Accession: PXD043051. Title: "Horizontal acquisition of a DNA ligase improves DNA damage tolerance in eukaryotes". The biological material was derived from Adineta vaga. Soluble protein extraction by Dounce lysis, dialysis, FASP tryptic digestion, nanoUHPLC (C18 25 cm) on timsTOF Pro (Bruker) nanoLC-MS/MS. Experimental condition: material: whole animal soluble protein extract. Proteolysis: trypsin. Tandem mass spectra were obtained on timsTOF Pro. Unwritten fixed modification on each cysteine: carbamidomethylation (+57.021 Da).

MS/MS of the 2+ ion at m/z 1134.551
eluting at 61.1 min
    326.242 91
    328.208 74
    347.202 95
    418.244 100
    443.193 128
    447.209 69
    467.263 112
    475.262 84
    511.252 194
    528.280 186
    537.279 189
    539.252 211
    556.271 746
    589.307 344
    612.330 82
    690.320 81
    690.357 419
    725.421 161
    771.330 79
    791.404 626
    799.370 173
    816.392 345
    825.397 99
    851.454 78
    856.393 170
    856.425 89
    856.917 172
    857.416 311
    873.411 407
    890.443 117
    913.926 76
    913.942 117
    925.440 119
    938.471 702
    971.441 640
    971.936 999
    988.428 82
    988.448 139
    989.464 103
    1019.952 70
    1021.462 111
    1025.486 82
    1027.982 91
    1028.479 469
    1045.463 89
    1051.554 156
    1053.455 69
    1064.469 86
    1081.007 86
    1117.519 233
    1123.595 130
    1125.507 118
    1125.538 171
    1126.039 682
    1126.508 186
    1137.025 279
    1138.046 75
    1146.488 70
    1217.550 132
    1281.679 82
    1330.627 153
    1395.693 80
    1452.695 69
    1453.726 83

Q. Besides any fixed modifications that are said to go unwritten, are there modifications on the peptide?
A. The answer is yes: deamidation on N9.

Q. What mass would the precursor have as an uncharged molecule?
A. In daltons, 2267.087, from (m/z − 1.00728) × 2.

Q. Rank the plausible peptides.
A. VINDNPYGN(+0.98)GTAIFTTNGATAR
Confidence: 0.98

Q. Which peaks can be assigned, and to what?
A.
- 347.20: y3
- 418.24: y4
- 475.26: y5
- 528.28: a5
- 539.25: b5-17
- 556.27: b5
- 589.31: y6
- 612.33: y12^2
- 690.36: y7
- 791.40: y8
- 799.37: b7-17
- 816.39: b7
- 856.39: b8-17
- 856.92: y17^2
- 857.42: y17^2 isotope
- 873.41: b8
- 913.94: y18^2
- 938.47: y9
- 971.44: y19^2
- 971.94: y19^2 isotope
- 988.43: b9
- 1019.95: y20-17^2
- 1028.48: y20^2
- 1045.46: b10
- 1051.55: y10
- 1125.54: precursor-18^2
- 1126.04: precursor-17^2
- 1146.49: b11
- 1217.55: b12
- 1330.63: b13
- 1395.69: y14
- 1452.70: y15

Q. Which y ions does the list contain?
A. y3, y4, y5, y6, y7, y8, y9, y10, y12, y14, y15, y17, y18, y19 and y20.

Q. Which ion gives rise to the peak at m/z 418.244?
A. Ion: y4. m/z: 418.244. Corresponds to the last 4 residues (ATAR), charge 1+.

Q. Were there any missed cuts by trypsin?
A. No, none.